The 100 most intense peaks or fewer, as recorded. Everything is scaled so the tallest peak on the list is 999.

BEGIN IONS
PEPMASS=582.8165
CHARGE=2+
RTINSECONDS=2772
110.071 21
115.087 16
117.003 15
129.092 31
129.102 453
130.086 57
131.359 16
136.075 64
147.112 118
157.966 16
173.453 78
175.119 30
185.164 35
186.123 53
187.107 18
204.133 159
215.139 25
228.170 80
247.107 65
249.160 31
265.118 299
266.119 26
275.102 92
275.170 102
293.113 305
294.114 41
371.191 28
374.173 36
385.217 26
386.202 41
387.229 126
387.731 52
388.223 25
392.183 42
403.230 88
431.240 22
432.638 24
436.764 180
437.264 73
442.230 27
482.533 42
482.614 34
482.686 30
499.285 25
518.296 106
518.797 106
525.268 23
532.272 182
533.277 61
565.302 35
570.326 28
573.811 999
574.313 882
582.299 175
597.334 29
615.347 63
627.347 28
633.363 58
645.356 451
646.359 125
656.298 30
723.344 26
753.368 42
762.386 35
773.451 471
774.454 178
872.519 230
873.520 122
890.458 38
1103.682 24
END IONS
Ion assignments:
mz,ion
147.112,y1
204.133,y2
275.170,y3
403.230,y4
532.272,y5
645.356,y6
773.451,y7
387.229,y7++
872.519,y8
436.764,y8++
518.296,y9++
293.113,b2
392.183,b3
633.363,b5
890.458,b7
129.102,y1-H2O
130.086,y1-NH3
186.123,y2-H2O
187.107,y2-NH3
385.217,y4-H2O
386.202,y4-NH3
627.347,y6-H2O
275.102,b2-H2O
374.173,b3-H2O
615.347,b5-H2O
265.118,a2
573.811,precursor-H2O++
228.170,internal VK
371.191,internal LEQ
442.230,internal LEQA
499.285,internal KLEQ
136.075,imm(Y)
266.119,a2 iso1
294.114,b2 iso1
387.731,y7++ iso1
437.264,y8++ iso1
518.797,y9++ iso1
533.277,y5 iso1
574.313,precursor-H2O++ iso1
646.359,y6 iso1
774.454,y7 iso1
873.520,y8 iso1
Likeliest peptide: EYVKLEQAGK
Reliability: high, 99%
PTMs: none
Formula: C52H85N13O17
Bonds covered: 9 of 9
Organism: [Clostridium] asparagiforme

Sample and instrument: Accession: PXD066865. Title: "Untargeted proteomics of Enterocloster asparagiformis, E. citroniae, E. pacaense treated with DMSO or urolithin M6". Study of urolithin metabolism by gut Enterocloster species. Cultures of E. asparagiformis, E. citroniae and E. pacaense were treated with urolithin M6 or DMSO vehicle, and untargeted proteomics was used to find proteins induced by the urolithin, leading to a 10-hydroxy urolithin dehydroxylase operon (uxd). Sample conditions: material: cell lysate; treatment: vehicle (DMSO); time: 4 h. Proteolysis: trypsin. These spectra were measured on Orbitrap Fusion.